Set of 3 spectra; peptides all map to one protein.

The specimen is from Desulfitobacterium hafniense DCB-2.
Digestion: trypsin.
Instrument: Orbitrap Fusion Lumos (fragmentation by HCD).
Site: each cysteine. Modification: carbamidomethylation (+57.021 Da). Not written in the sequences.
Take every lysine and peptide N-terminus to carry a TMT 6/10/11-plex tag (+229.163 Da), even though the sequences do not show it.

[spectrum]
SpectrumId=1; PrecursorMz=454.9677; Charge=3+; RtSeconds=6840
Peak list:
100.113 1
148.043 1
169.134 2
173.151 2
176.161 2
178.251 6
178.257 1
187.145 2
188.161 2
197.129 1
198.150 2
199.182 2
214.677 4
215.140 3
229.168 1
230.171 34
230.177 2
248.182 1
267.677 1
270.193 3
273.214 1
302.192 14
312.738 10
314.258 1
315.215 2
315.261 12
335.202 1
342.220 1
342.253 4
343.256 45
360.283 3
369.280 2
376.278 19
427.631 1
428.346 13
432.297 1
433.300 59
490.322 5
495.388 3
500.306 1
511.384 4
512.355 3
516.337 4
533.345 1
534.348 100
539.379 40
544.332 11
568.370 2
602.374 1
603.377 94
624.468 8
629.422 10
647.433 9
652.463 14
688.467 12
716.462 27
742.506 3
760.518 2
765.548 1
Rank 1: LIM[Oxidation]LLTGK
Posterior probability: 0.99
Could also be: none
Labelled peaks: {"534.348": "y3", "603.377": "b3", "433.300": "y2", "343.256": "b1", "539.379": "b3-CH4SO", "230.171": "tag ion", "716.462": "b4", "376.278": "y1", "652.463": "b4-CH4SO", "428.346": "a2", "315.261": "a1", "688.467": "a4", "629.422": "y4-H2O", "647.433": "y4", "516.337": "y3-H2O", "742.506": "y5-H2O", "215.140": "internal LT", "760.518": "y5", "315.215": "y4-H2O^2", "187.145": "internal LT-CO", "765.548": "b5-CH4SO", "267.677": "y3^2", "197.129": "internal LT-H2O"}

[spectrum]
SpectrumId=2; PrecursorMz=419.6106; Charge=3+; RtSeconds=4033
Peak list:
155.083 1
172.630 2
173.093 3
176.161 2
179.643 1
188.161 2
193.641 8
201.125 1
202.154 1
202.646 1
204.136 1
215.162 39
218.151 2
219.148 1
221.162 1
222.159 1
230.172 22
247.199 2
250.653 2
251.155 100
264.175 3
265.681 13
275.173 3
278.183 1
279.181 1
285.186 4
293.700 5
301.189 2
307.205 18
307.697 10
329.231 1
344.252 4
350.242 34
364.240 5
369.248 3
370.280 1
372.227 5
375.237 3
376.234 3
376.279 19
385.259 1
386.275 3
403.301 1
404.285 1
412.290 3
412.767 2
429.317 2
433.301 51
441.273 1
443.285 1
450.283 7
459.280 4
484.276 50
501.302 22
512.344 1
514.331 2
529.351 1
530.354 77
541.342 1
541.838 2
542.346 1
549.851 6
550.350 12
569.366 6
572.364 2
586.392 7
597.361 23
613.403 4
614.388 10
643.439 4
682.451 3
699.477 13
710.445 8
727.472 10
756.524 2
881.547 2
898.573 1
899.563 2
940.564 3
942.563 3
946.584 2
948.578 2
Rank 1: RDILPGK
Posterior probability: 0.99
Could also be: none
Labelled peaks: {"251.155": "b2^2", "530.354": "y3", "433.301": "y2", "484.276": "b2-NH3", "597.361": "b3-NH3", "230.172": "tag ion", "501.302": "b2", "376.279": "y1", "265.681": "y3^2", "699.477": "a4", "614.388": "b3", "307.697": "b3^2", "727.472": "b4", "710.445": "b4-NH3", "193.641": "b1^2", "586.392": "a3", "364.240": "b4^2", "643.439": "y4", "386.275": "b1", "756.524": "y5", "412.767": "b5^2", "881.547": "b6", "512.344": "y3-H2O", "441.273": "b6^2", "155.083": "internal PG"}

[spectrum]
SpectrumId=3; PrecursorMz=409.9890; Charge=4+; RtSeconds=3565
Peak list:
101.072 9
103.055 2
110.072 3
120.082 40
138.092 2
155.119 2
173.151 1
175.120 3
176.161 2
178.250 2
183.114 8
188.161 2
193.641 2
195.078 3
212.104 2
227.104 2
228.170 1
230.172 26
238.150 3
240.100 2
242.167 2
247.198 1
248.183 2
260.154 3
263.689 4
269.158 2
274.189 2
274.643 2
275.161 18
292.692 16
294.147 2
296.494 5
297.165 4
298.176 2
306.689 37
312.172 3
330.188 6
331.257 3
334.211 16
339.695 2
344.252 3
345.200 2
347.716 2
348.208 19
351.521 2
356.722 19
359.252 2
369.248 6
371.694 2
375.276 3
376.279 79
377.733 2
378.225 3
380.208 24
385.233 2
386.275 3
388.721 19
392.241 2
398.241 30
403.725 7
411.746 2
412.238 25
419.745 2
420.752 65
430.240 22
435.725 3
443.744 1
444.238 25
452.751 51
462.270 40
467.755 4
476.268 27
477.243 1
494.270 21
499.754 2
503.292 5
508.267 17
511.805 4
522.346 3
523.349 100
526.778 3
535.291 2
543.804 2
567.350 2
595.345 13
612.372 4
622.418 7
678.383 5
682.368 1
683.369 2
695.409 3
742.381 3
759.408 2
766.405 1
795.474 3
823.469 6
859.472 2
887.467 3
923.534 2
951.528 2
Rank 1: RPEM[Oxidation]QQVFK
Posterior probability: 0.99
Could also be: none
Labelled peaks: {"523.349": "y2", "376.279": "y1", "120.082": "Imm-F", "306.689": "b3^2", "230.172": "tag ion", "444.238": "b5^2", "380.208": "b4^2", "508.267": "b6^2", "595.345": "b3-NH3", "101.072": "Imm-Q", "622.418": "y3", "823.469": "b5-CH4SO", "612.372": "b3", "435.725": "b5-NH3^2", "386.275": "b1", "695.409": "b4-CH4SO", "887.467": "b5", "742.381": "b4-NH3", "499.754": "b6-NH3^2", "359.252": "y1-NH3", "859.472": "a5", "371.694": "b4-NH3^2", "298.176": "b3-NH3^2", "759.408": "b4", "193.641": "b1^2", "951.528": "b6-CH4SO", "242.167": "b2^2"}

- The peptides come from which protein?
  Aspartate--tRNA(Asp/Asn) ligase (aspS, B8FQR6).

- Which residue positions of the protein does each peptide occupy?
  RPEMQQVFK (136-144), LIMLLTGK (539-546), RDILPGK (584-590).

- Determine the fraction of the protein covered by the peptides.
  Of the 592 residues in the protein, the peptides cover 24, or 4%.